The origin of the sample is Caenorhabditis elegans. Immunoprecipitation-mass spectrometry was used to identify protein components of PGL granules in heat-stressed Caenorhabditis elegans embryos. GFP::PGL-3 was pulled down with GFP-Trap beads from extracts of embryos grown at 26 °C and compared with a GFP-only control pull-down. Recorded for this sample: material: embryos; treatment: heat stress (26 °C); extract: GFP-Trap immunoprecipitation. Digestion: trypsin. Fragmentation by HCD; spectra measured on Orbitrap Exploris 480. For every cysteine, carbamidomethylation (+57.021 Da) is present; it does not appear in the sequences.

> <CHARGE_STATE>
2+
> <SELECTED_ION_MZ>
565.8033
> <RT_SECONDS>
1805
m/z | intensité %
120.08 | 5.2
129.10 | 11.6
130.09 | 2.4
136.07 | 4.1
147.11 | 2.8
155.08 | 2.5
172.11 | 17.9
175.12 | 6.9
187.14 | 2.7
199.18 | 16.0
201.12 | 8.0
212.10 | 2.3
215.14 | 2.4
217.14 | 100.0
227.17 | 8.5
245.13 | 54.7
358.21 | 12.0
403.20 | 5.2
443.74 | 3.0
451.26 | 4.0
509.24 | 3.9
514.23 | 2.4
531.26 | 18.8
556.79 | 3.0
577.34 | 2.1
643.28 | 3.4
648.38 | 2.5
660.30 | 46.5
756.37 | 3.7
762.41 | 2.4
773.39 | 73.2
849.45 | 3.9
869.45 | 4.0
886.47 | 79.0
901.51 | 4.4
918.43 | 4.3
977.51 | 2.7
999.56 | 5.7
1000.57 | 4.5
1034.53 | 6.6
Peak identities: 175.12 y1 +R; 403.20 y3 +NN; 531.26 y4 +Q; 660.30 y5 +E; 773.39 y6 +L; 886.47 y7 +I; 443.74 y7(2+); 999.56 y8 +I; 245.13 b2 +MI; 358.21 b3 +I; 514.23 y4-NH3; 643.28 y5-NH3; 756.37 y6-NH3; 217.14 a2; 556.79 prec-H2O(2+); 199.18 II-CO internal; 227.17 II internal
Sequences that fit:
1) MIILEQNNR | 99%
Modifications: none
Calculated monoisotopic mass: 1129.5914 Da
Precursor error: +0.6 ppm
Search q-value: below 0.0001
Protein: Probable actin-related protein 2/3 complex subunit 2 (arx-4, Q8WTM6)
Location: 1-9
Species: Caenorhabditis elegans
Measured neutral mass: 1129.592 Da
Order taken from the database: none